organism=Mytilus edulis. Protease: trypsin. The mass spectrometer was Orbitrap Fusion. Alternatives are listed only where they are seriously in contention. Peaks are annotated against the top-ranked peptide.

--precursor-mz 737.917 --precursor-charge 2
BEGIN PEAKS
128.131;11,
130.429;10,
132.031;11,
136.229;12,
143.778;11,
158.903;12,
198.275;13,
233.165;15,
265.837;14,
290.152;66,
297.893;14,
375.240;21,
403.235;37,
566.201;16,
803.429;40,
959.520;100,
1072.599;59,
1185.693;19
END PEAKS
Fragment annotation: 290.15 b3; 375.24 a4; 403.24 b4; 803.43 y7; 959.52 y9; 1072.60 y10; 1185.69 y11
First choice: AAFLLGVNSNDLLK (0.90)
Mods: none | Molecular formula: C67H111N17O20 | Monoisotopic mass: 1473.8191 Da | Explained intensity: 71% | Backbone bonds with an ion: 4 of 13 | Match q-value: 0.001 | Order not shown by the fragments: A1-F3, G6-V7, N8-K14